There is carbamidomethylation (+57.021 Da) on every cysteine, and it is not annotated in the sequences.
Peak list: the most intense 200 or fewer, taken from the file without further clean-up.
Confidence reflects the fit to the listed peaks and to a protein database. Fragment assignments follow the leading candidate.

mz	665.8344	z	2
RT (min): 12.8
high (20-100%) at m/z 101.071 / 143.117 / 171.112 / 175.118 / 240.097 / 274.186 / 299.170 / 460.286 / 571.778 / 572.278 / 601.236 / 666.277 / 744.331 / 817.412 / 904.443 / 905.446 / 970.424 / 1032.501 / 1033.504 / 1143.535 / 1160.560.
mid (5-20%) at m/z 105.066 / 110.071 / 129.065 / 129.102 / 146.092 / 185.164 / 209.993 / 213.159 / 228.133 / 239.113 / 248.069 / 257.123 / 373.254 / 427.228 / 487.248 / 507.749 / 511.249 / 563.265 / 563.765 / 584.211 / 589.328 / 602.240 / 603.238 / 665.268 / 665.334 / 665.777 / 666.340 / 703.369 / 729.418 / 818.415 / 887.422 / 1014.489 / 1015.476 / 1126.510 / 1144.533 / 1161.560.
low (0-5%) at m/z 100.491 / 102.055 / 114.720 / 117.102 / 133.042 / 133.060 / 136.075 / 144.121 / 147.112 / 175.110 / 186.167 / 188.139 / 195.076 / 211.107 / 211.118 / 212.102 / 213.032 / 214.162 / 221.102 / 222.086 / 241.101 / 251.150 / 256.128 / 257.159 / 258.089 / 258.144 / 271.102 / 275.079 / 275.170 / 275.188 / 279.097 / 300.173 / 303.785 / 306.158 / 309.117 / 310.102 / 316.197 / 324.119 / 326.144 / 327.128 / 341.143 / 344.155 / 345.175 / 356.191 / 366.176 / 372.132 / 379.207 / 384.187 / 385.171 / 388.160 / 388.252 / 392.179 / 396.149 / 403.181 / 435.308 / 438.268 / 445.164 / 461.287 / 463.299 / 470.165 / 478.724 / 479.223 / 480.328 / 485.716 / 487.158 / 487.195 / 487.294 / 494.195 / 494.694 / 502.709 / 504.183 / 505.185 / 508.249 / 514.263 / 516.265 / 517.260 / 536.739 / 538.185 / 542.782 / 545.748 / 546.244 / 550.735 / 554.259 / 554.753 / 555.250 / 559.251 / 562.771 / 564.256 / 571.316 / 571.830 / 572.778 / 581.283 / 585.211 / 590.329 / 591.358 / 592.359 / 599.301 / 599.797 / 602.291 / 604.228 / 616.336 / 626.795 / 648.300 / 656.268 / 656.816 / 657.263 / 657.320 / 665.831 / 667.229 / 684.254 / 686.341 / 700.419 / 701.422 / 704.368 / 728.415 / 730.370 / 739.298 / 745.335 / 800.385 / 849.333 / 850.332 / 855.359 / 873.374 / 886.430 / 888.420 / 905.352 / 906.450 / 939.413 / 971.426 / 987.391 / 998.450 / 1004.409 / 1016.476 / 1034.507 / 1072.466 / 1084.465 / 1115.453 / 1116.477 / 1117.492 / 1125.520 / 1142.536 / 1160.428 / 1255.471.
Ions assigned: 175.118 is y(1) +R, 274.186 is y(2) +V, 373.254 is y(3) +V, 460.286 is y(4) +S, 589.328 is y(5) +E, 703.369 is y(6) +N, 817.412 is y(7) +N, 904.443 is y(8) +S, 1032.501 is y(9) +Q, 1160.560 is y(10) +Q, 171.112 is b(2) +AV, 299.170 is b(3) +Q, 427.228 is b(4) +Q, 514.263 is b(5) +S, 257.159 is y(2)-17, 571.316 is y(5)-18, 686.341 is y(6)-17, 800.385 is y(7)-17, 886.430 is y(8)-18, 887.422 is y(8)-17, 1014.489 is y(9)-18, 1015.476 is y(9)-17, 507.749 is y(9)-18^2, 1143.535 is y(10)-17, 571.778 is y(10)-18^2, 143.117 is a(2), 657.320 is prec-17^2, 665.831 is prec^2, 228.133 is internal VQ, 257.123 is internal QQ, 326.144 is internal QQS-18, 344.155 is internal QQS, 356.191 is internal VQQ, 445.164 is internal SNNE, 101.071 is imm. Q, 102.055 is imm. E, 144.121 is a(2)+i, 275.188 is y(2)+i, 300.173 is b(3)+i, 461.287 is y(4)+i, 508.249 is y(9)-18^2+i, 572.278 is y(10)-18^2+i, 572.778 is y(10)-18^2+2i, 590.329 is y(5)+i, 704.368 is y(6)+i, 818.415 is y(7)+i, 888.420 is y(8)-17+i, 905.446 is y(8)+i, 906.450 is y(8)+2i, 1016.476 is y(9)-17+i, 1033.504 is y(9)+i, 1034.507 is y(9)+2i, 1144.533 is y(10)-17+i, 1161.560 is y(10)+i
Peptide: AVQQSNNESVVR (prob. 99%)
Mass error: -7.1 ppm
Intensity explained: 56%
Bond coverage: 10 of 11
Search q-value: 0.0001
Observed mass: 1329.654 Da
Cleavage: one end was not made by the enzyme
Order taken from the database: A1-V2

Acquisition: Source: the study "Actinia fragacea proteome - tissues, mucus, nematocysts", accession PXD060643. The sample was prepared from Actinia fragacea. Sample conditions: extract: SDT buffer protein extract, trypsin digest. Proteolysis: trypsin. Spectra were recorded on Q Exactive HF using HCD fragmentation.